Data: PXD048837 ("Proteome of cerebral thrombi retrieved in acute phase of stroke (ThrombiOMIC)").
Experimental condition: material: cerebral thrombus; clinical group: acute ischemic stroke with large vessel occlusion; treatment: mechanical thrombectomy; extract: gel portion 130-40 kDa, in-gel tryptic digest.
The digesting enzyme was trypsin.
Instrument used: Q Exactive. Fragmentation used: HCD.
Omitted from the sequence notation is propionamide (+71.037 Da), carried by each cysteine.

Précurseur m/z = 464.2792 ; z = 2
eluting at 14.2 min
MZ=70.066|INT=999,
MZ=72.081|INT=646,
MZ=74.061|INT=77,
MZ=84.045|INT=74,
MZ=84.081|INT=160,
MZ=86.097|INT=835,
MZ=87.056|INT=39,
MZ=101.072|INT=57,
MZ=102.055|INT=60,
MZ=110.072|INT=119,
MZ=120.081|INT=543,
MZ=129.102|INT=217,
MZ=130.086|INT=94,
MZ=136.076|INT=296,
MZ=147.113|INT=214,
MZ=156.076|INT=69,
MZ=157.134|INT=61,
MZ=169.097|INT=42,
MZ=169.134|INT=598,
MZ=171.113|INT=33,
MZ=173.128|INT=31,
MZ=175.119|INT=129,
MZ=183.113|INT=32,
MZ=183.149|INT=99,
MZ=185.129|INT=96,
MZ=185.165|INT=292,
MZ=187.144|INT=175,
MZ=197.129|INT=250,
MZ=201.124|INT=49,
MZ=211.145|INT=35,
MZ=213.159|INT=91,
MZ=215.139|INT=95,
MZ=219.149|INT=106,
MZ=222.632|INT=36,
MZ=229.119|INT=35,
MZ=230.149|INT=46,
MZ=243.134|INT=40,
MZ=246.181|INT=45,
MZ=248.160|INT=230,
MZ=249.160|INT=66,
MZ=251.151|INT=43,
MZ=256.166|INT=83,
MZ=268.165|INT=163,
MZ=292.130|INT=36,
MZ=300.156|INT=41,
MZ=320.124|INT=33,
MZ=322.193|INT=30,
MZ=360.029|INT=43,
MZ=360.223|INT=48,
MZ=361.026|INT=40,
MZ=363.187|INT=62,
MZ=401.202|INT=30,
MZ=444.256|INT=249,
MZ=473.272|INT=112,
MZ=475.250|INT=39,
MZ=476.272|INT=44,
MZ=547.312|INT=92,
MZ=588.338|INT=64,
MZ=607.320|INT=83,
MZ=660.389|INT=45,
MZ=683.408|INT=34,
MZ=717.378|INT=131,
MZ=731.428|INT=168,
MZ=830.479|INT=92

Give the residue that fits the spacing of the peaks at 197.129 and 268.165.
The distance between the peaks is 71.036, which fits the residue mass of alanine (A), 71.037.

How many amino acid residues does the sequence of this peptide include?
A total of 9 residues.

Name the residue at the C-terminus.
Lysine, symbol K.

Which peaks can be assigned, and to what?
y1 = 147.113 | y2 = 248.160 | y3 = 363.187 | y4 = 476.272 | y5 = 547.312 | y6 = 660.389 | y7 = 731.428 | b2 = 197.129 | b3 = 268.165 | y1-H2O = 129.102 | y1-NH3 = 130.086 | y2-H2O = 230.149 | a2 = 169.134 | AI-CO internal = 157.134 | VA internal = 171.113 | AI internal = 185.129 | LD-CO internal = 201.124 | LD internal = 229.119 | AIA internal = 256.166 | ALD internal = 300.156 | ALDT internal = 401.202 | imm P = 70.066 | imm V = 72.081 | imm T = 74.061 | imm K-NH3 = 84.081 | imm L/I = 86.097

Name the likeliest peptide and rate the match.
PVAIALDTK (confident)

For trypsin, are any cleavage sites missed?
It has none.

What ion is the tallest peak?
For m/z 70.066, the assignment is imm P: the immonium ion of proline.

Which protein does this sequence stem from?
Pyruvate kinase PKLR (PKLR, P30613), residues 150 to 158.